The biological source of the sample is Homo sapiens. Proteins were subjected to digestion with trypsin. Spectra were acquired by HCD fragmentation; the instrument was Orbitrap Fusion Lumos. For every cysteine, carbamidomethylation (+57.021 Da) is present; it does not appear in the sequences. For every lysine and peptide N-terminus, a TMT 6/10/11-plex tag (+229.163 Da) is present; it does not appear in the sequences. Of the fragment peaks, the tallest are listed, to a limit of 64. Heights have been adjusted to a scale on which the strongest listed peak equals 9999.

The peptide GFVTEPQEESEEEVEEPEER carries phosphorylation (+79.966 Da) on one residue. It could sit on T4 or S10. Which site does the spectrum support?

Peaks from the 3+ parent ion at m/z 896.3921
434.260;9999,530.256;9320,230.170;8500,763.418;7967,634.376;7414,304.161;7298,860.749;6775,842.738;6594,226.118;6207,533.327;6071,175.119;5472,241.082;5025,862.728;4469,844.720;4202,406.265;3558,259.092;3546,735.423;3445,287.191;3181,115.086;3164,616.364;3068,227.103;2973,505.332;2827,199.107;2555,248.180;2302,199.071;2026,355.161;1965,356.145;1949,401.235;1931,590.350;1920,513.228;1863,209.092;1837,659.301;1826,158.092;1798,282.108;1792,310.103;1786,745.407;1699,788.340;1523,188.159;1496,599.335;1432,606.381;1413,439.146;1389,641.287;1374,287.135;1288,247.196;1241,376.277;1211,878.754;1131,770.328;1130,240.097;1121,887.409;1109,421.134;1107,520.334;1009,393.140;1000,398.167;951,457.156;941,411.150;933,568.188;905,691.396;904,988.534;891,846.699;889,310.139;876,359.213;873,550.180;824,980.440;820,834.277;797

b4 at 634.376, b5 at 763.418 and b7 at 988.534: consistent with S10, not with T4. The location is S10: GFVTEPQEES[Phospho]EEEVEEPEER.

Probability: 0.99
Labelled peaks: y1-NH3 = 158.092, y1 = 175.119, int. EP-CO = 199.107, int. EP-H2O = 209.092, int. PQ = 226.118, int. EP = 227.103, tag ion = 230.170, int. EE-H2O = 241.082, int. EE = 259.092, y2-NH3 = 287.135, b1 = 287.191, y2 = 304.161, int. EPQ = 355.161, int. EEP = 356.145, a2 = 406.265, b2 = 434.260, a3 = 505.332, y4-NH3 = 513.228, y4 = 530.256, b3 = 533.327, a4 = 606.381, b4-H2O = 616.364, b4 = 634.376, y5-H2O = 641.287, y5 = 659.301, a5 = 735.423, b5-H2O = 745.407, b5 = 763.418, y6-H2O = 770.328, y6 = 788.340, y7 = 887.409, b7 = 988.534